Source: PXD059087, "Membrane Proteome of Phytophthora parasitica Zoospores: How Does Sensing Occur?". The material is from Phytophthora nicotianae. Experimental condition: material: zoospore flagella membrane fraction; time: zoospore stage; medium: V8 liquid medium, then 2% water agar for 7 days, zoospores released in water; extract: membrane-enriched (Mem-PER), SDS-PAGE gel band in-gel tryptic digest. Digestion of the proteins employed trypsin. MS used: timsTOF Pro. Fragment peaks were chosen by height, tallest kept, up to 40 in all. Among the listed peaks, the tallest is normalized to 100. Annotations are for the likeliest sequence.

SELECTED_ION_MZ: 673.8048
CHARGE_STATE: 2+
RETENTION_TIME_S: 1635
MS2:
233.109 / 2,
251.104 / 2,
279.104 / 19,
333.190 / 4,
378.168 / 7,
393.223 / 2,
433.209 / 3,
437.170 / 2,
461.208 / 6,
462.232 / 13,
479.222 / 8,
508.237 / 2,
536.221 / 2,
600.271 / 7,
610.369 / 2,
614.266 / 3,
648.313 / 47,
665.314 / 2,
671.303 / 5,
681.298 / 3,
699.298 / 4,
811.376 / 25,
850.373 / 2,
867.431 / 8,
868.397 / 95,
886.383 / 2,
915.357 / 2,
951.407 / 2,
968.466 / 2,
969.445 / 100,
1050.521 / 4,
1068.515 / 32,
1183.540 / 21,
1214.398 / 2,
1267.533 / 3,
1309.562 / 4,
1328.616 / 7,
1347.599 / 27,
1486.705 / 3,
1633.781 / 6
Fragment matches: y3 +SAR at 333.190, y4 +Q(+0.98) at 462.232, y5 +W at 648.313, y6 +Y at 811.376, y7 +G at 868.397, y8 +T at 969.445, y9 +V at 1068.515, y10 +D at 1183.540, b3 +YDV at 378.168, b6 +TGY at 699.298, b4-H2O at 461.208, a2 at 251.104, a6 at 671.303
Peptide call: YDVTGYWQ(+0.98)SAR
Assignment confidence: confident
Formula: C61H83N15O20 | Precursor error: +0.9 ppm | Matched intensity: 73% | Backbone bonds with an ion: 8 of 10 | Neutral mass: 1345.595 Da